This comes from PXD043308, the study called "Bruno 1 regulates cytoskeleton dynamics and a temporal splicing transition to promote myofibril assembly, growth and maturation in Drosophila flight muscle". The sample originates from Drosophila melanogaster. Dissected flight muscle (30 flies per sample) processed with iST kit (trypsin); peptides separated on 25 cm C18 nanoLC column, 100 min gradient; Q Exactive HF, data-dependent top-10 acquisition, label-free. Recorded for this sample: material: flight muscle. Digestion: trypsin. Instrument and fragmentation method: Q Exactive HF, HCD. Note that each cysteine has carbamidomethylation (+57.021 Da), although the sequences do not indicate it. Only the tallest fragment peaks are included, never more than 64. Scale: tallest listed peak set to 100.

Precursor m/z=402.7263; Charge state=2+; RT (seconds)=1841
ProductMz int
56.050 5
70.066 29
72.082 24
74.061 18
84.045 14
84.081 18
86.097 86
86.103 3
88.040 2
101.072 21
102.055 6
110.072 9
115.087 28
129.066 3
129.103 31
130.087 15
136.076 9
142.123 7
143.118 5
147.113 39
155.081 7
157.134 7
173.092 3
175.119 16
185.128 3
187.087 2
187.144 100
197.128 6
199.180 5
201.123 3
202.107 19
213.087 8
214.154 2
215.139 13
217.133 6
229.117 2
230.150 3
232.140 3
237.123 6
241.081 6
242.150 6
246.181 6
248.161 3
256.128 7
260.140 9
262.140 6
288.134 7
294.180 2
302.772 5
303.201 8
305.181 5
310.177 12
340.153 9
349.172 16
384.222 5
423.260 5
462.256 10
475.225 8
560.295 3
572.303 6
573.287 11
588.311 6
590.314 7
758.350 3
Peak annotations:
- 147.113: y1 +K
- 262.140: y2 +D
- 349.172: y3 +S
- 462.256: y4 +L
- 590.314: y5 +Q
- 215.139: b2 +TL
- 129.103: y1-18
- 130.087: y1-17
- 572.303: y5-18
- 573.287: y5-17
- 197.128: b2-18
- 74.061: a1
- 187.144: a2
- 201.123: internal LS
- 214.154: internal LQ-28
- 242.150: internal LQ
- 84.045: immonium Q-17
- 84.081: immonium K-17
- 86.097: immonium L/I
- 88.040: immonium D
- 101.072: immonium Q
Match: TLQLSDK
Chance of being right: 0.99
Modifications: none
Elemental formula: C34H61N9O13
Precursor error: -1.0 ppm
Share of listed intensity explained: 57%
Bond coverage: 5 of 6
Protein: FI23916p1 (13506, Q9W259)
Location: 297-303
Species: Drosophila melanogaster
Measured neutral mass: 803.438 Da
Order not fixed by the main ion series: T1-L2